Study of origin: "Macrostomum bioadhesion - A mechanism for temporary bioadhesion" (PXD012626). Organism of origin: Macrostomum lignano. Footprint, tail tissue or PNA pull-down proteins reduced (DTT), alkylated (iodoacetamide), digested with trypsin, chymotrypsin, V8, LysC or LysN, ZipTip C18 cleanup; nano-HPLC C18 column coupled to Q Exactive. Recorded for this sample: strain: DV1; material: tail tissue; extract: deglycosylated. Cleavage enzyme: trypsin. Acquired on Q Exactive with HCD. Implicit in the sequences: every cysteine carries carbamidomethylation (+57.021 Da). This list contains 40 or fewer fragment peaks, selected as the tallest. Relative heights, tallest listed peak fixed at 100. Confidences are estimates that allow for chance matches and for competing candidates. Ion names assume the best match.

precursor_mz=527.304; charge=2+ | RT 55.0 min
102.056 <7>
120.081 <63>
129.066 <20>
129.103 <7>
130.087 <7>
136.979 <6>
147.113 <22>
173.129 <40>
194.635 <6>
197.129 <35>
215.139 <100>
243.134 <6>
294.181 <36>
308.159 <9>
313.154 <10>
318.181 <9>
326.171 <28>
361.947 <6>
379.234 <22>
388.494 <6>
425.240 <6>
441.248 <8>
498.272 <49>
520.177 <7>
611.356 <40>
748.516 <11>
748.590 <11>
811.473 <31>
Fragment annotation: 147.113 = y1 +K; 294.181 = y2 +F; 441.248 = y3 +F; 498.272 = y4 +G; 611.356 = y5 +I; 811.473 = y7 +TV; 243.134 = b2 +EI; 129.103 = y1-H2O; 130.087 = y1-NH3; 326.171 = b3-H2O; 425.240 = b4-H2O; 102.056 = a1; 215.139 = a2; 318.181 = internal-IGF; 120.081 = immonium F
Sequence: EITVIGFFK - 99%
Share of listed intensity explained: 69%
Bonds covered: 6 of 8
Residues whose order the peaks leave open: E1-I2, T3-V4